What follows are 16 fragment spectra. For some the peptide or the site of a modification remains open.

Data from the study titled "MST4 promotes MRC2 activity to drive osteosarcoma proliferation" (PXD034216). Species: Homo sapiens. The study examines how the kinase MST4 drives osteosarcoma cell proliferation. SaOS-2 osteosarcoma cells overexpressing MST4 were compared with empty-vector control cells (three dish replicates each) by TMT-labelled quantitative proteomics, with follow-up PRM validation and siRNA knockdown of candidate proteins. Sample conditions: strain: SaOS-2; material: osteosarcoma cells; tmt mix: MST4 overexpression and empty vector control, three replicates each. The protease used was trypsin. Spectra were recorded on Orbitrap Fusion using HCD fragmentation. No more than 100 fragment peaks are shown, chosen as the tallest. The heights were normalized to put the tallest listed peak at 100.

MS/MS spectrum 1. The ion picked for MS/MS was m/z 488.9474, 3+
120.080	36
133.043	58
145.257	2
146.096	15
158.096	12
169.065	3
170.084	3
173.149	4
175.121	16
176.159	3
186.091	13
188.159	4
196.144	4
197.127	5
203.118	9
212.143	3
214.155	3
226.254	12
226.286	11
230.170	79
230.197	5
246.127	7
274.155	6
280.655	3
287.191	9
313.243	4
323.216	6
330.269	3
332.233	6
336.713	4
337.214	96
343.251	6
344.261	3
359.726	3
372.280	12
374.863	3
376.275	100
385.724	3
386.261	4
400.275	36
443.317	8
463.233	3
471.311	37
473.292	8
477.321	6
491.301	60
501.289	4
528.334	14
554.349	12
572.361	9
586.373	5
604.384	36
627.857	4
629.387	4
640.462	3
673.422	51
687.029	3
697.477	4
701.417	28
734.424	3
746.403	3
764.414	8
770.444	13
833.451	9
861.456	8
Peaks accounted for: y1 +K[TMT6plex] at 376.28, y2 +D at 491.30, y3 +L at 604.38, y4 +C[Carbamidomethyl] at 764.41, b1 +[TMT6plex]-G at 287.19, b2 +L at 400.28, b3 +A at 471.31, b4 +T[Dehydrated] at 554.35, b5 +F at 701.42, y2-H2O at 473.29, y3-H2O at 586.37, y4-H2O at 746.40, a2 at 372.28, a3 at 443.32, a5 at 673.42, imm. F at 120.08, imm. C(cam) at 133.04, whole tag at 230.17
Candidate sequences: {"[TMT6plex]-GLAT[Dehydrated]FC[Carbamidomethyl]LDK[TMT6plex]": "65%", "another sequence or form": "35%"}
Precursor neutral mass: 1463.820 Da

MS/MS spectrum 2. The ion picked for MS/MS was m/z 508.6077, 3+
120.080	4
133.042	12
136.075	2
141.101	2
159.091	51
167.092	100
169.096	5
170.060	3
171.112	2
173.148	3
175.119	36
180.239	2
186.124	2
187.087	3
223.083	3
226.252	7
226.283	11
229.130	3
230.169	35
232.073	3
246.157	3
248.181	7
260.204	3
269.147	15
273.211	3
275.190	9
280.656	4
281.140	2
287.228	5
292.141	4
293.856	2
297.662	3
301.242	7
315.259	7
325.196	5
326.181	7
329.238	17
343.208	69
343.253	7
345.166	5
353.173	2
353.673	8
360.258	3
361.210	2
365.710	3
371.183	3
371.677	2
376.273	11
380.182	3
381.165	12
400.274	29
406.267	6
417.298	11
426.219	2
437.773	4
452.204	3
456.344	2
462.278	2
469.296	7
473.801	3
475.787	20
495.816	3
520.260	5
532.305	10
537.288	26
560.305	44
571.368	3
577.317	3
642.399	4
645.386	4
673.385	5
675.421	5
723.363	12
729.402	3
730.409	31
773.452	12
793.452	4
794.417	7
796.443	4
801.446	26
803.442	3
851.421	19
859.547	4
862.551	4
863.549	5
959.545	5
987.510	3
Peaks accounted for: y1 +R at 175.12, y2 +A at 246.16, y3 +P at 343.21, y4 +H[Carbamidomethyl] at 537.29, y4++ at 269.15, y5 +W at 723.36, y7 +GA at 851.42, y7++ at 426.22, b1 +[TMT6plex]-V at 329.24, b2 +A at 400.27, b3 +C[Carbamidomethyl] at 560.31, b4 +I at 673.39, b5 +G at 730.41, b6 +A at 801.45, y2-NH3 at 229.13, y3-H2O at 325.20, y3-NH3 at 326.18, y4-NH3 at 520.26, y5-NH3++ at 353.67, a1 at 301.24, a3 at 532.31, a6 at 773.45, internal-PA-CO at 141.10, internal-PA at 169.10, internal-IG at 171.11, internal-AC[Carbamidomethyl] at 232.07, internal-H[Carbamidomethyl]P at 292.14, internal-WH[Carbamidomethyl]-CO at 353.17, internal-WH[Carbamidomethyl] at 381.17, internal-AWH[Carbamidomethyl] at 452.20, imm. C(cam) at 133.04, imm. W at 159.09, whole tag at 230.17
Candidate sequences: {"[TMT6plex]-VAC[Carbamidomethyl]IGAWH[Carbamidomethyl]PAR": "90%"}
Elemental formula: C65[13C]4H107N20[15N]O16S | Calculated monoisotopic mass: 1522.8030 Da | Error: -1.1 ppm | Backbone bonds with an ion: 10 of 10 | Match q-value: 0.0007 | Precursor neutral mass: 1522.801 Da

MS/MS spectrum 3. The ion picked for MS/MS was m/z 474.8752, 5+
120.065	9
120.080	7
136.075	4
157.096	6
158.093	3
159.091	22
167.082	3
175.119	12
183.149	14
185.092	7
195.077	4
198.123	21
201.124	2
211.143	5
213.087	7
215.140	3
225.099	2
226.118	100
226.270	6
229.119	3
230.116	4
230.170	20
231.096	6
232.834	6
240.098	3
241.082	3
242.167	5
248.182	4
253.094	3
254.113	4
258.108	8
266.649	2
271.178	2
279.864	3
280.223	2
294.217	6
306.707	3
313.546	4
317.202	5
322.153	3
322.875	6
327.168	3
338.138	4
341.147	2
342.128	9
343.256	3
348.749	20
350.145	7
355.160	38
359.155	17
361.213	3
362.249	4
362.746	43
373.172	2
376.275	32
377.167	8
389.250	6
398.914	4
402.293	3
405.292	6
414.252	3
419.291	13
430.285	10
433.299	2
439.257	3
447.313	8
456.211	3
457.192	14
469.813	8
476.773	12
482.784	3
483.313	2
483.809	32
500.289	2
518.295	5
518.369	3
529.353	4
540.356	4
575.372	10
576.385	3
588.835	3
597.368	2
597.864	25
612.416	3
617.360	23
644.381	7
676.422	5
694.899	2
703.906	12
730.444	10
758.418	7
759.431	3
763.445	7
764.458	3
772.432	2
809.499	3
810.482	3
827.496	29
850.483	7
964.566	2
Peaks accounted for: y1 +R at 175.12, y3 +TL at 389.25, y4 +E at 518.30, y5 +V at 617.36, y6 +I at 730.44, y7 +P at 827.50, y7++ at 414.25, y8 +H at 964.57, y8++ at 482.78, b1++ +[TMT6plex]-K[TMT6plex] at 294.22, b2++ +H at 362.75, b2+++ at 242.17, b3++ +L at 419.29, b3+++ at 279.86, b4++ +E at 483.81, b4+++ at 322.88, b5++ +I at 540.36, b6++ +N[Deamidated] at 597.86, b6+++ at 398.91, b8++ +PD at 703.91, b9++ +H at 772.43, y1-NH3 at 158.09, y2-NH3 at 271.18, b8-H2O++ at 694.90, internal-PDH at 350.15, internal-PIVE at 439.26, whole tag at 230.17
Candidate sequences: {"[TMT6plex]-K[TMT6plex]HLEIN[Deamidated]PDHPIVETLR": "95%"}
Elemental formula: C101[13C]8H178N26[15N]2O30 | Calculated monoisotopic mass: 2369.3473 Da | Error: -3.2 ppm | Backbone bonds with an ion: 13 of 15 | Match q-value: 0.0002 | Protein match: Heat shock protein HSP 90-beta (HSP90AB1, P08238) | Precursor neutral mass: 2369.340 Da

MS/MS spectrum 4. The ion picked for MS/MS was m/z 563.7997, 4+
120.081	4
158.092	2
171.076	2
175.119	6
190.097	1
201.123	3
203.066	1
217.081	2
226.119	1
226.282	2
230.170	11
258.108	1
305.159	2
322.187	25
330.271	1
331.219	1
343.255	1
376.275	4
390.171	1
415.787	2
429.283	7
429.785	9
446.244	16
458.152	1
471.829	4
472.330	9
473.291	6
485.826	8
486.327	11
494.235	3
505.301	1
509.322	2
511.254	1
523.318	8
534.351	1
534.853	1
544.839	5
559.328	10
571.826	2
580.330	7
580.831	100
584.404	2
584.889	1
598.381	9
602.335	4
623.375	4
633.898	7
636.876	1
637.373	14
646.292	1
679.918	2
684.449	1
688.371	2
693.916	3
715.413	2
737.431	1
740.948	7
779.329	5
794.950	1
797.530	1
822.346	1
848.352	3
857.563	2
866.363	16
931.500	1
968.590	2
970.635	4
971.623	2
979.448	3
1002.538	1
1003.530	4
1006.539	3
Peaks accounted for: y1 +R at 175.12, y2 +F at 322.19, y4 +GD at 494.24, y7 +DT[Dehydrated]S at 779.33, y7++ at 390.17, y8 +S at 866.36, y9 +I at 979.45, b1 +[TMT6plex]-T at 331.22, b2 +D at 446.24, b3 +L at 559.33, b4 +E at 688.37, b5++ +K[TMT6plex] at 523.32, b6++ +D at 580.83, b7++ +I at 637.37, b8++ +I at 693.92, b9++ +S at 737.43, b10++ +D at 794.95, y1-NH3 at 158.09, y2-NH3 at 305.16, y6-H2O at 646.29, y8-H2O at 848.35, b6-H2O++ at 571.83, internal-T[Dehydrated]S at 171.08, internal-IS at 201.12, internal-SD at 203.07, internal-K[TMT6plex]D at 473.29, internal-EK[TMT6plex]D at 602.34, internal-DLEK[TMT6plex] at 715.41, imm. F at 120.08, whole tag at 230.17
Candidate sequences: {"[TMT6plex]-TDLEK[TMT6plex]DIISDT[Dehydrated]SGDFR": "50%", "[TMT6plex]-TDLEK[TMT6plex]DIISDTS[Dehydrated]GDFR": "40%", "another sequence or form": "10%"}
Precursor neutral mass: 2251.170 Da

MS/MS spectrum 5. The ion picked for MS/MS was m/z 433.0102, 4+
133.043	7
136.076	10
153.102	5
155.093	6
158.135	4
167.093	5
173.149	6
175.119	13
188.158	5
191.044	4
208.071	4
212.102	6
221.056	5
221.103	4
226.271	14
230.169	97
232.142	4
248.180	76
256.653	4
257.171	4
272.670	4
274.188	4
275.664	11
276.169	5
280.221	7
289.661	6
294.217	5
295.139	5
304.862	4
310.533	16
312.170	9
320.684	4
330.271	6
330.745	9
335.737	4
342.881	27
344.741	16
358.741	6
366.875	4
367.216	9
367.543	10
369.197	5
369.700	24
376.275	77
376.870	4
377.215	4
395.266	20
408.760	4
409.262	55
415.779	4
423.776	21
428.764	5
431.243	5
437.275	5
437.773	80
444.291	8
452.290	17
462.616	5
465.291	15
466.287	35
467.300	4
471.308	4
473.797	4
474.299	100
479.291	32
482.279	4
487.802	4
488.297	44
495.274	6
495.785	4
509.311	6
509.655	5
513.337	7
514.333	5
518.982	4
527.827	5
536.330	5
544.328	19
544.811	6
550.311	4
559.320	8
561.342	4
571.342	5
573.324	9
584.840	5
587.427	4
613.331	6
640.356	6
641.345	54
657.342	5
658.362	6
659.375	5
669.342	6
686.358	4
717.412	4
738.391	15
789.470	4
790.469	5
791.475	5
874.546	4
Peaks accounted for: y1 +K[TMT6plex] at 376.28, b1 +[TMT6plex]-K[TMT6plex] at 587.43, b1++ at 294.22, b2++ +T at 344.74, b3++ +E at 409.26, b4 +G at 874.55, b4++ at 437.77, b5++ +T[Dehydrated] at 479.29, b7++ +PN at 584.84, y3-NH3 at 544.33, y3-NH3++ at 272.67, b2-H2O++ at 335.74, b4-H2O++ at 428.76, b8-NH3++ at 640.36, internal-T[Dehydrated]PN at 295.14, whole tag at 230.17
Candidate sequences: {"[TMT6plex]-K[TMT6plex]TEGT[Dehydrated]PNQGK[TMT6plex]": "85%", "another sequence or form": "15%"}
Elemental formula: C67[13C]12H132N17[15N]3O22 | Calculated monoisotopic mass: 1728.0139 Da | Error: -1.3 ppm | Backbone bonds with an ion: 7 of 9 | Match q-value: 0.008 | Protein match: Ribosome-binding protein 1 (RRBP1, Q9P2E9) | Precursor neutral mass: 1728.012 Da

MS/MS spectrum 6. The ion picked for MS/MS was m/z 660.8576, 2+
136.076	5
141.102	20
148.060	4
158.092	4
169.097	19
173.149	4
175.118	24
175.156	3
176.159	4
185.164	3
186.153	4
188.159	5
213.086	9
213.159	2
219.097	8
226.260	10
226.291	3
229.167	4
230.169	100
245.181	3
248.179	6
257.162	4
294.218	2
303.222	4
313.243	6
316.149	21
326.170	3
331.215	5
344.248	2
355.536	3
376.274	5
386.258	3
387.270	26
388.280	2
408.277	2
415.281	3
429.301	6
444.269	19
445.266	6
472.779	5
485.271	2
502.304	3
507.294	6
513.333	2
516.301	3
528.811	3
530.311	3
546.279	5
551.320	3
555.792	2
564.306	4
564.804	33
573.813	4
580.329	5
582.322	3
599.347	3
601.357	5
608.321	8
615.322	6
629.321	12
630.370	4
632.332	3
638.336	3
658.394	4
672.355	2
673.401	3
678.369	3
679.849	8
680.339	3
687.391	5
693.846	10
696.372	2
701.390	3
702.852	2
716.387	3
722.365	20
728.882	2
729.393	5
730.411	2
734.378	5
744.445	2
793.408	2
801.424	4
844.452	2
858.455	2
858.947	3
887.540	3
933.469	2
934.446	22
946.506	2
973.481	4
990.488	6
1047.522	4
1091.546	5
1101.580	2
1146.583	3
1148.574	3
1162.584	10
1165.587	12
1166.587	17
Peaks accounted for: y1 +R at 175.12, y3 +LV at 387.27, y4 +D at 502.30, y5 +P at 599.35, y8 +GYN at 933.47, y9 +G at 990.49, b1 +[TMT6plex]-T at 331.22, b3 +GG at 445.27, b4 +Y at 608.32, b5 +N at 722.37, b7 +PD at 934.45, b8 +L at 1047.52, b9 +V at 1146.58, y1-NH3 at 158.09, y2-NH3 at 257.16, y4-NH3 at 485.27, y5-NH3 at 582.32, y6-NH3 at 696.37, y7-H2O at 858.46, y9-NH3 at 973.48, a1 at 303.22, a4 at 580.33, internal-PDL at 326.17, imm. Y at 136.08, whole tag at 230.17
Candidate sequences: {"[TMT6plex]-TGGYNPDLVR": "99%"}
Elemental formula: C55[13C]4H94N15[15N]O18 | Calculated monoisotopic mass: 1319.7037 Da | Error: -2.3 ppm | Backbone bonds with an ion: 9 of 9 | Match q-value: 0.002 | Protein match: Filamin-B (FLNB, O75369) | Precursor neutral mass: 1319.701 Da

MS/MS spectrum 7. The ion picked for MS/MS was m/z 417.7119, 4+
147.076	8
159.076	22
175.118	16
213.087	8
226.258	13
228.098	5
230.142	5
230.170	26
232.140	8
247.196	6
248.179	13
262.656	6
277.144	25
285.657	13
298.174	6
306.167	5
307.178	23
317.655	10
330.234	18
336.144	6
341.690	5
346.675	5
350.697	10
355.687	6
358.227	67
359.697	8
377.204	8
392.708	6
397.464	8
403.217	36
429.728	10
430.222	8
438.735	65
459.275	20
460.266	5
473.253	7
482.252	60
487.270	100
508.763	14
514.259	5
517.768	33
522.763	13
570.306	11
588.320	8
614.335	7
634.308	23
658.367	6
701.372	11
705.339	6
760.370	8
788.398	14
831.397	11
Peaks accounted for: y1 +R at 175.12, y2 +G at 232.14, y6++ at 359.70, y7++ +S at 403.22, y8++ +A at 438.74, y9++ +S at 482.25, y10++ +A at 517.77, b1 +[TMT6plex]-Q at 358.23, b2 +E at 487.27, b3 +M[Oxidation] at 634.31, b4 +A at 705.34, y5-NH3 at 614.34, y5-H2O++ at 307.18, y6-NH3 at 701.37, y6-H2O++ at 350.70, y7-NH3 at 788.40, y8-H2O++ at 429.73, y8-NH3++ at 430.22, y10-H2O++ at 508.76, b3-CH4SO at 570.31, a1 at 330.23, a2 at 459.28, internal-AS at 159.08, whole tag at 230.17
Candidate sequences: {"[TMT6plex]-QEM[Oxidation]ASASSSQR[Dimethyl]GR": "85%", "another sequence or form": "15%"}
Elemental formula: C62[13C]4H115N22[15N]O25S | Calculated monoisotopic mass: 1666.8260 Da | Error: -4.5 ppm | Backbone bonds with an ion: 9 of 12 | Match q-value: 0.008 | Precursor neutral mass: 1666.818 Da

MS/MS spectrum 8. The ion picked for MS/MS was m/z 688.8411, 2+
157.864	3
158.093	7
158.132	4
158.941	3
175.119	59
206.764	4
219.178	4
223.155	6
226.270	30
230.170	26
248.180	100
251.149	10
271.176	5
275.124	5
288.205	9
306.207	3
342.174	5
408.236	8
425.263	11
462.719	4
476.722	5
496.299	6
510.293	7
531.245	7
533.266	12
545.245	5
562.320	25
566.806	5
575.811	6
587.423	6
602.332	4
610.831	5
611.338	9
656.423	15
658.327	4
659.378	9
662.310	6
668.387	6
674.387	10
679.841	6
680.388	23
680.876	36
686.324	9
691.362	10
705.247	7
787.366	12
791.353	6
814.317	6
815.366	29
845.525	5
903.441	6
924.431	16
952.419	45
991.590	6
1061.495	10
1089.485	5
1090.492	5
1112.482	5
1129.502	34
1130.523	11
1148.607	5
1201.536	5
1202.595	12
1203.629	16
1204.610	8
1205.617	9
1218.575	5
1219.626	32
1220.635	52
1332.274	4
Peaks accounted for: y1 +R at 175.12, y2 +L at 288.21, y3 +H at 425.26, y4 +H at 562.32, y5 +E at 691.36, y7 +T[Dehydrated]E at 903.44, b4 at 686.32, b5 +E at 815.37, b6 +H at 952.42, b6++ at 476.72, b7 +H at 1089.49, b7++ at 545.25, y1-NH3 at 158.09, y2-NH3 at 271.18, y3-NH3 at 408.24, a4 at 658.33, a5 at 787.37, a6 at 924.43, p-H2O++ at 679.84, whole tag at 230.17, b7 13C at 1090.49
Candidate sequences: {"[TMT6plex]-EDT[Dehydrated]EEHHLR": "60%", "[TMT6plex]-EDTE[Dehydrated]EHHLR": "20%", "another sequence or form": "20%"}
Precursor neutral mass: 1375.668 Da

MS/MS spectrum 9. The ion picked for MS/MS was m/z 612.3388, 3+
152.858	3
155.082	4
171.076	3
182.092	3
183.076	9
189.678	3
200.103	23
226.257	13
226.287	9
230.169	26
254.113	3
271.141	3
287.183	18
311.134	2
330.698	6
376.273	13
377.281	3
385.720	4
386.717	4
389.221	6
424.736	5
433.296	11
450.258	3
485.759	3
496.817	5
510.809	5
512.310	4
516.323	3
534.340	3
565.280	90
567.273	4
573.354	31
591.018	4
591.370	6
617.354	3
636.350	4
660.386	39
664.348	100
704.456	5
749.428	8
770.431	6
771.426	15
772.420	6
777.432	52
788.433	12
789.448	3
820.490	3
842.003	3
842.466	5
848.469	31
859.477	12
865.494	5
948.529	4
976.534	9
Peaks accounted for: no assignments
Candidate sequences: unknown
Precursor neutral mass: 1833.995 Da

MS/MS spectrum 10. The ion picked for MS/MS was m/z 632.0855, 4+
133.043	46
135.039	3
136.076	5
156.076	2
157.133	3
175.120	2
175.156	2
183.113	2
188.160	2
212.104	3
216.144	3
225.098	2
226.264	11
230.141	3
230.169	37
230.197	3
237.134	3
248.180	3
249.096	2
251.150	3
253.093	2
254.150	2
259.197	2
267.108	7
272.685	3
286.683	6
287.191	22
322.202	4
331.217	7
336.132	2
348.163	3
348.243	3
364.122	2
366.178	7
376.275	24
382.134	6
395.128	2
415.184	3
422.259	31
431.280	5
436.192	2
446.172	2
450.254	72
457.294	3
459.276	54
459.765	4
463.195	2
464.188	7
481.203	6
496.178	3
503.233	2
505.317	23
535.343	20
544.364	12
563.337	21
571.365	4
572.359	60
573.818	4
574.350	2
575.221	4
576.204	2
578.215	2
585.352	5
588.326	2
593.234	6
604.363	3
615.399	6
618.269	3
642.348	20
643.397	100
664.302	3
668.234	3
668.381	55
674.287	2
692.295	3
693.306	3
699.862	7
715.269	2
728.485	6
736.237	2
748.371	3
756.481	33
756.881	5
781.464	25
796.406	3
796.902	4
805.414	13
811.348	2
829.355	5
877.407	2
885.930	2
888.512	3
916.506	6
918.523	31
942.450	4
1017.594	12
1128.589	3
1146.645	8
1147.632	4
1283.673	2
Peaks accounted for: y1 +K[TMT6plex] at 376.28, y2 +E at 505.32, y3 +Y at 668.38, y4 +I at 781.46, y5 +H at 918.52, y5++ at 459.77, y6 +V at 1017.59, y7++ +E at 573.82, y8++ +H at 642.35, y9++ +N[Deamidated] at 699.86, y10++ +N at 756.88, y11++ +P at 805.41, b1 +[TMT6plex]-T at 331.22, b2 +Q at 459.28, b3 +I at 572.36, b4 +A at 643.40, b5 +I at 756.48, b6 +C[Carbamidomethyl] at 916.51, y10-NH3++ at 748.37, y11-H2O++ at 796.41, y11-NH3++ at 796.90, a2 at 431.28, a3 at 544.36, a4 at 615.40, a5 at 728.49, a6 at 888.51, internal-PN at 212.10, internal-N[Deamidated]H-CO at 225.10, internal-VH at 237.13, internal-HE-H2O at 249.10, internal-HI at 251.15, internal-N[Deamidated]H at 253.09, internal-HE at 267.11, internal-HEV-H2O at 348.16, internal-N[Deamidated]HE-H2O at 364.12, internal-HEV at 366.18, internal-N[Deamidated]HE at 382.13, internal-PNN[Deamidated]H at 464.19, internal-N[Deamidated]HEV at 481.20, internal-NN[Deamidated]HE at 496.18, internal-HEVH at 503.23, internal-PNN[Deamidated]HE at 593.23, internal-PNN[Deamidated]HEV at 692.30, imm. C(cam) at 133.04, imm. Y at 136.08, whole tag at 230.17
Candidate sequences: {"[TMT6plex]-TQIAIC[Carbamidomethyl]PNN[Deamidated]HEVHIYEK[TMT6plex]": "65%", "[TMT6plex]-TQIAIC[Carbamidomethyl]PN[Deamidated]NHEVHIYEK[TMT6plex]": "35%"}
Protein match: Actin-related protein 2/3 complex subunit 1B (ARPC1B, O15143) | Precursor neutral mass: 2524.313 Da

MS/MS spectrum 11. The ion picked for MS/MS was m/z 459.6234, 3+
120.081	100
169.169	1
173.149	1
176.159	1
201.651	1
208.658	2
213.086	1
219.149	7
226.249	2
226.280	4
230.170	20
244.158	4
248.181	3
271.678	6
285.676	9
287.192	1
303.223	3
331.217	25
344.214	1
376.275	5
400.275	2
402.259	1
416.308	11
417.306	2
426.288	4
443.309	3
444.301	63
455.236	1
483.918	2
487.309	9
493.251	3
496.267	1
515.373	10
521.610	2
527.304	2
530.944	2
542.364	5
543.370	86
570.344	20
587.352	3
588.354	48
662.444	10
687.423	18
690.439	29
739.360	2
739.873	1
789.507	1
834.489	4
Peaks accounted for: y1 +K[TMT6plex] at 376.28, y3 +ET[Dehydrated] at 588.35, y4 +V at 687.42, y4++ at 344.21, y5 +F at 834.49, b1 +[TMT6plex]-T at 331.22, b2 +I at 444.30, b3 +V at 543.37, b4 +F at 690.44, b5 +V at 789.51, y3-H2O at 570.34, y3-H2O++ at 285.68, b2-H2O at 426.29, a1 at 303.22, a2 at 416.31, a3 at 515.37, a4 at 662.44, internal-ET[Dehydrated] at 213.09, imm. F at 120.08, whole tag at 230.17
Candidate sequences: {"[TMT6plex]-TIVFVET[Dehydrated]K[TMT6plex]": "55%", "[TMT6plex]-TIVFVE[Dehydrated]TK[TMT6plex]": "15%", "[TMT6plex]-TLVFVE[Dehydrated]TK[TMT6plex]": "15%"}
Precursor neutral mass: 1375.848 Da

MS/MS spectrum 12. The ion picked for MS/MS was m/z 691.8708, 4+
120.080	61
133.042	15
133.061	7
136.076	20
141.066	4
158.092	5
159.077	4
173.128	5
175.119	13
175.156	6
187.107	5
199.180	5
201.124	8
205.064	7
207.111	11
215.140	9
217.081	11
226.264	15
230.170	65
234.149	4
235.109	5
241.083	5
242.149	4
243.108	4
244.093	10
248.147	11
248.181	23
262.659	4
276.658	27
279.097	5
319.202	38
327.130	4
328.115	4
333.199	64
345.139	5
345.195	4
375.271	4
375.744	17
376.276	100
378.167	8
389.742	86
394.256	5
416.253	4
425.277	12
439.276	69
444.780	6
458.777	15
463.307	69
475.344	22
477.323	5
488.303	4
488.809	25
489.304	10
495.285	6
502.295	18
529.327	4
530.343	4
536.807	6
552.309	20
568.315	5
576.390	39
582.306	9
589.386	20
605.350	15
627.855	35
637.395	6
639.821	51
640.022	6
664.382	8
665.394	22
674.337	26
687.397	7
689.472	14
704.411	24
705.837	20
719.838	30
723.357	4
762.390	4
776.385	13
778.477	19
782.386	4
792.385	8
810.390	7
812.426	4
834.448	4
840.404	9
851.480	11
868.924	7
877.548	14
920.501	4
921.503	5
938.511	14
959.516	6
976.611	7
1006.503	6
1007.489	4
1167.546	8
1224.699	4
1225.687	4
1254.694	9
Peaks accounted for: y1 +K[TMT6plex] at 376.28, y2 +V at 475.34, y3 +N at 589.39, y4 +N[Deamidated] at 704.41, y5 +F at 851.48, y6 +S at 938.51, b3 +[TMT6plex]-GAH at 495.29, b3++ at 248.15, b4 +G at 552.31, b4++ at 276.66, b5 +I at 665.39, b5++ at 333.20, b6 +I at 778.48, b6++ at 389.74, b7 +V at 877.55, b7++ at 439.28, b8 +V at 976.61, b8++ at 488.81, b10 +YD at 1254.69, b10++ at 627.86, y5-NH3 at 834.45, y6-H2O at 920.50, a5 at 637.40, internal-VT-CO at 173.13, internal-VT at 201.12, internal-SF-CO at 207.11, internal-TD at 217.08, internal-SF at 235.11, internal-DQ at 244.09, internal-YD at 279.10, internal-TDQ-H2O at 327.13, internal-TDQ at 345.14, internal-VYD at 378.17, imm. F at 120.08, imm. Y at 136.08, whole tag at 230.17
Candidate sequences: {"[TMT6plex]-GAHGIIVVYDVTDQESFN[Deamidated]NVK[TMT6plex]": "95%"}
Elemental formula: C118[13C]8H196N28[15N]2O39 | Calculated monoisotopic mass: 2763.4485 Da | Error: +2.0 ppm | Backbone bonds with an ion: 13 of 20 | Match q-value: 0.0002 | Protein match: Ras-related protein Rab-1A (RAB1A, P62820) | Precursor neutral mass: 2763.454 Da

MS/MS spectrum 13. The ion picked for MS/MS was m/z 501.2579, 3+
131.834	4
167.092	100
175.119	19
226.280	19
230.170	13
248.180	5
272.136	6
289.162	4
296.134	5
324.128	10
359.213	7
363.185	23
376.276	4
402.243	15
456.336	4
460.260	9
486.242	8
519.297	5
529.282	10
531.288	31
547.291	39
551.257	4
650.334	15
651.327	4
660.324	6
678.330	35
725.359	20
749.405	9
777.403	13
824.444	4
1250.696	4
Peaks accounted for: y1 +R at 175.12, y2 +N at 289.16, y3 +L at 402.24, y4 +E at 531.29, y5 +H[Carbamidomethyl] at 725.36, y5++ at 363.19, y6 +V at 824.44, b1 +[TMT6plex]-E at 359.21, b2 +T at 460.26, b3 +S at 547.29, b4 +M at 678.33, b5 +V at 777.40, b6++ +H[Carbamidomethyl] at 486.24, y2-NH3 at 272.14, b3-H2O at 529.28, b4-H2O at 660.32, a3 at 519.30, a4 at 650.33, a5 at 749.41, internal-H[Carbamidomethyl]E-CO at 296.13, internal-H[Carbamidomethyl]E at 324.13, internal-H[Carbamidomethyl]ELN at 551.26, whole tag at 230.17
Candidate sequences: {"[TMT6plex]-ETSMVH[Carbamidomethyl]ELNR": "90%"}
Elemental formula: C59[13C]4H105N18[15N]O21S | Calculated monoisotopic mass: 1500.7558 Da | Error: -2.6 ppm | Backbone bonds with an ion: 9 of 9 | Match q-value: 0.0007 | Protein match: Protein transport protein Sec61 subunit alpha isoform 1 (SEC61A1, P61619) | Precursor neutral mass: 1500.752 Da

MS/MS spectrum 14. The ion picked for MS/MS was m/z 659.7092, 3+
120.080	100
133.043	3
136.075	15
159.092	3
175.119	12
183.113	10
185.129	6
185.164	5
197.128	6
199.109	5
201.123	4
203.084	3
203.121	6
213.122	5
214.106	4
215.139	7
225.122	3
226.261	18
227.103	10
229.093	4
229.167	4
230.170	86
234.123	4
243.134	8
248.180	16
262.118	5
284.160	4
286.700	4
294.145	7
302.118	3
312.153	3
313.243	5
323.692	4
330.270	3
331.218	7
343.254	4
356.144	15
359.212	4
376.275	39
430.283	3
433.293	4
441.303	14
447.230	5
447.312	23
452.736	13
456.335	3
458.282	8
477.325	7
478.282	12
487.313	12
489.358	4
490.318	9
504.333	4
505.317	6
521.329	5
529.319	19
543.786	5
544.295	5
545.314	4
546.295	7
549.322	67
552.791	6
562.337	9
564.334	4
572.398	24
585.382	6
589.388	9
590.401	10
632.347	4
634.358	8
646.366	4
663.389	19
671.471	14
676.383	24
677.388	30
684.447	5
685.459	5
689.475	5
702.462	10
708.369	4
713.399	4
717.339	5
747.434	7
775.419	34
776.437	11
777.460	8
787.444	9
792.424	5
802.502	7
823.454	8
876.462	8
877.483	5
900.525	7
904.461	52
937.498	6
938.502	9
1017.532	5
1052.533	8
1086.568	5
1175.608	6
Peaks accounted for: no assignments
Candidate sequences: unidentified
Precursor neutral mass: 1976.106 Da

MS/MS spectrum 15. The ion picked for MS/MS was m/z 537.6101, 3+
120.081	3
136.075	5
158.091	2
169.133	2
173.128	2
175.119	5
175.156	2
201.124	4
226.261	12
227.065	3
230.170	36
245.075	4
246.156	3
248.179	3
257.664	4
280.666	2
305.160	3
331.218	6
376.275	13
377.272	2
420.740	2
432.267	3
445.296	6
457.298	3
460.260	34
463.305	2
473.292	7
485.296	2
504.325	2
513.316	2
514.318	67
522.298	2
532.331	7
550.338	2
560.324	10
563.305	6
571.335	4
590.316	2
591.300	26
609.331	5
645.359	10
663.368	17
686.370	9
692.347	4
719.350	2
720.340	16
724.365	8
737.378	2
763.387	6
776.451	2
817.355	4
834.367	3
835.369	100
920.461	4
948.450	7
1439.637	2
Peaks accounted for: no assignments
Candidate sequences: none found
Precursor neutral mass: 1609.808 Da

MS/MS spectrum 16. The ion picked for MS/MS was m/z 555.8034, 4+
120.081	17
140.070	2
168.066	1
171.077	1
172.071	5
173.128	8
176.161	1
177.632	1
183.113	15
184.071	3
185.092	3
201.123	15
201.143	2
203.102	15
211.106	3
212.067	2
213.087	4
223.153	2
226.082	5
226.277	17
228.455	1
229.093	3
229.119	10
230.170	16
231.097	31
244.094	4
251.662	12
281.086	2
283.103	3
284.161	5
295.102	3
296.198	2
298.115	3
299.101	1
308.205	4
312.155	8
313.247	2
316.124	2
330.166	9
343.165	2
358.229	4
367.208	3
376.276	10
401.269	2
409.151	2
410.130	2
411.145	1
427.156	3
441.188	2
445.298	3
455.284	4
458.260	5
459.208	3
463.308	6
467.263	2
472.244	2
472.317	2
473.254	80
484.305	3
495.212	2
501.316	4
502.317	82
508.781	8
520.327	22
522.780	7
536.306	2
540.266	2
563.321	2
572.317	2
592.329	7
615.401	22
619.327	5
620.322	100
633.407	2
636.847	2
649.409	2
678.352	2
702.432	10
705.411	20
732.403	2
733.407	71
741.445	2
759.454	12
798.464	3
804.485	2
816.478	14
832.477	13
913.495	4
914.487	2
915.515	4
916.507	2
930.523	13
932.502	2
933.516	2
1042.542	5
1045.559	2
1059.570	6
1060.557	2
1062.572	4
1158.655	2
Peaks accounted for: no assignments
Candidate sequences: not identified
Precursor neutral mass: 2219.184 Da